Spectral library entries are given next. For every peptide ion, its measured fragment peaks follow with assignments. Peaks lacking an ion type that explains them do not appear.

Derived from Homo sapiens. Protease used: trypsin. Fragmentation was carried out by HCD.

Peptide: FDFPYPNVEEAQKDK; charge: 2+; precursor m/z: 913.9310
(120.081,60) "imm F"
(129.102,10) "y1-H2O"
(130.086,3) "y1-NH3"
(136.076,11) "imm Y"
(147.113,6) "y1"
(212.103,6) "internal PN"
(217.133,6) "internal FP-CO"
(233.128,34) "internal PY-CO"
(235.107,9) "a2"
(245.128,9) "internal FP"
(261.123,19) "internal PY"
(262.140,6) "y2"
(263.102,34) "b2"
(311.171,6) "internal PNV"
(360.155,7) "internal DFP"
(390.234,6) "y3"
(408.191,6) "internal FPY"
(410.170,13) "b3"
(440.214,2) "internal PNVE"
(479.229,3) "a4"
(507.223,14) "b4"
(518.293,4) "y4"
(523.218,5) "internal DFPY"
(569.257,4) "internal PNVEE"
(570.781,3) "y10-NH3 2+"
(571.281,3) "y10-NH3 2+ isotope"
(579.293,44) "y10 2+"
(589.331,9) "y5"
(640.293,3) "internal PNVEEA"
(642.290,6) "a5"
(660.824,10) "y11 2+"
(670.286,5) "b5"
(709.350,26) "y12 2+"
(718.371,9) "y6"
(782.884,26) "y13 2+"
(847.413,10) "y7"
(946.482,7) "y8"
(1060.524,7) "y9"
(1139.570,4) "y10-H2O"
(1140.562,6) "y10-NH3"
(1157.578,100) "y10"
(1320.640,15) "y11"
(1400.672,2) "y12-NH3"
(1417.693,29) "y12"
Confidence in the match: firm